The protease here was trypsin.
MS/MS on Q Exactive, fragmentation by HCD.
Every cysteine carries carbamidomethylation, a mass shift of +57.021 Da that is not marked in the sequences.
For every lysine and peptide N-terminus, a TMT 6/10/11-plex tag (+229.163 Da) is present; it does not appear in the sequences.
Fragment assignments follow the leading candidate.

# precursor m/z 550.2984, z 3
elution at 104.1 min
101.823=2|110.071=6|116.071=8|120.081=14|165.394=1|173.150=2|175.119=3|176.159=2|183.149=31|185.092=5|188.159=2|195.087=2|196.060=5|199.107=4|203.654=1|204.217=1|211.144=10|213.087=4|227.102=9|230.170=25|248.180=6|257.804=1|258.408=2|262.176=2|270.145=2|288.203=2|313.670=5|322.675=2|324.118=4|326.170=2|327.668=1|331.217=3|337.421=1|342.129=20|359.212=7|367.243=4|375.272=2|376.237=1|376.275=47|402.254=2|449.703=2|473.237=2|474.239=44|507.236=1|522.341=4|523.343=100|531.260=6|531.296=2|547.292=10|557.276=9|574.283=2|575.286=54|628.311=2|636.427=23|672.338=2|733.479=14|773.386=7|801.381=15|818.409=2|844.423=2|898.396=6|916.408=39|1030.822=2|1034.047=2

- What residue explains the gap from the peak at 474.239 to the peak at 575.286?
  Subtraction gives 101.047, which matches the residue mass of threonine (T) (101.048).

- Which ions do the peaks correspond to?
  120.081 -> Imm-F, 183.149 -> int(PL-CO), 185.092 -> int(DP-CO), 199.107 -> int(TP), 211.144 -> int(PL), 213.087 -> int(DP), 227.102 -> int(PE), 230.170 -> intact tag, 262.176 -> y2++, 324.118 -> int(PED-H2O), 326.170 -> int(DPL), 331.217 -> a1, 342.129 -> int(PED), 359.212 -> b1, 367.243 -> y4++, 376.275 -> y1, 473.237 -> int(DPLF), 474.239 -> b2, 523.343 -> y2, 547.292 -> a3, 557.276 -> b3-H2O, 575.286 -> b3, 636.427 -> y3, 672.338 -> b4, 733.479 -> y4, 773.386 -> a5, 801.381 -> b5, 898.396 -> b6-H2O, 916.408 -> b6

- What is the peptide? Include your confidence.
  EDTPEDPLFK (high)

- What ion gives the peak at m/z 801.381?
  At m/z 801.381: b5, corresponding to the first 5 residues (EDTPE), charge 1+.